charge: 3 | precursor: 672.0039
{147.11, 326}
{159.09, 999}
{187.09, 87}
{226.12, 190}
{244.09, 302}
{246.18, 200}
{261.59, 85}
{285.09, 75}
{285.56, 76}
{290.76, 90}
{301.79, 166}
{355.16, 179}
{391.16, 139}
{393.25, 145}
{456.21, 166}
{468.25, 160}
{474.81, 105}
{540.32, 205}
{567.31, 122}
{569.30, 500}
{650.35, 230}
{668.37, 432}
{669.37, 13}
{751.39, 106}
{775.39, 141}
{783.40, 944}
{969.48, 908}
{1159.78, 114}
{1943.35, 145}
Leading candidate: TPQELVTEFWDQFFVK, probability 0.99
Molecular formula: C97H136N20O27 | Backbone bonds with an ion: 9 of 15 | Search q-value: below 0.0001 | From protein: Calpain catalytic domain-containing protein (SMACR_04079, A0A8S8ZMG9) | Location: 17-32 | Measured neutral mass: 2012.990 Da | Stretches of unproven order: T1-E4, T7-F9, D11-Q12
What each peak is:
{147.11, 326} <y1>
{159.09, 999} <imm W>
{187.09, 87} <?>
{226.12, 190} <int(PQ)>
{244.09, 302} <int(DQ)>
{246.18, 200} <y2>
{261.59, 85} <?>
{285.09, 75} <?>
{285.56, 76} <?>
{290.76, 90} <?>
{301.79, 166} <?>
{355.16, 179} <int(PQE)>
{391.16, 139} <int(DQF)>
{393.25, 145} <y3>
{456.21, 166} <b4>
{468.25, 160} <int(PQEL)>
{474.81, 105} <?>
{540.32, 205} <y4>
{567.31, 122} <int(PQELV)>
{569.30, 500} <b5>
{650.35, 230} <b6-H2O>
{668.37, 432} <b6>
{669.37, 13} <?>
{751.39, 106} <b7-H2O>
{775.39, 141} <?>
{783.40, 944} <y6>
{969.48, 908} <y7>
{1159.78, 114} <?>
{1943.35, 145} <?>

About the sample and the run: Taxonomy: Sordaria macrospora. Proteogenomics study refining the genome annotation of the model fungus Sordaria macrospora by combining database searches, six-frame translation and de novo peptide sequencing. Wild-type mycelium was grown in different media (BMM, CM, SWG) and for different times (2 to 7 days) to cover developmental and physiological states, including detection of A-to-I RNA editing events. The sample: strain: R19027 (wild type); genotype: wild type; genome: PRJNA391581; material: mycelium; time: 7 days; medium: BMM liquid medium; method: trypsin digestion, pH 8. Proteins were subjected to digestion with trypsin.